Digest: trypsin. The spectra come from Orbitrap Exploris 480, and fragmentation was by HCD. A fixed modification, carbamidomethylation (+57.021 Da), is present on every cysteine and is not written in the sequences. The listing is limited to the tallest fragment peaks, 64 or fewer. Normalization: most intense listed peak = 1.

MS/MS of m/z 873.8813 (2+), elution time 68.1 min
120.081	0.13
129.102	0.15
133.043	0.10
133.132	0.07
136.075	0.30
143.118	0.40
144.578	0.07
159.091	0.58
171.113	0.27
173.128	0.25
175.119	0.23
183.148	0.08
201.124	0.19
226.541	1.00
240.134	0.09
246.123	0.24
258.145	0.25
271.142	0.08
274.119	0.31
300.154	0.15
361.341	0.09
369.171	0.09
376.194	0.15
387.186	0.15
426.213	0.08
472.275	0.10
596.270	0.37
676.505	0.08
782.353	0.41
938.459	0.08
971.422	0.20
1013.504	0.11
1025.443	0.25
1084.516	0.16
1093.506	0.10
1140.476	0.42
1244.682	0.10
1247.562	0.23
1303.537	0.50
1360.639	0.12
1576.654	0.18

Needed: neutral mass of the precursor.
(m/z − 1.00728) × 2 = 1745.748 Da.

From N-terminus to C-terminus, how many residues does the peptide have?
14 amino acid residues.

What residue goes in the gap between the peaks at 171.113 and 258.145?
With a residue mass of 87.032, serine (S) matches the gap of 87.032.

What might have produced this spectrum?
* VASWYDNEWGYSNR, confident, 99%

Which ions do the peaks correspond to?
ion	m/z
Imm-W	159.091
y10	1303.537
y9	1140.476
y6	782.353
a2	143.118
int(SW)	274.119
Imm-Y	136.075
b2	171.113
y8	1025.443
b3	258.145
int(SW-CO)	246.123
y1	175.119
y12	1576.654
y3	376.194
b3-H2O	240.134
b4-H2O	426.213

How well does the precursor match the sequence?
The computed m/z is 873.8790; the error is therefore +2.7 ppm.

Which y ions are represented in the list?
y1, y3, y6, y8, y9, y10 and y12.

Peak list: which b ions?
b2 and b3.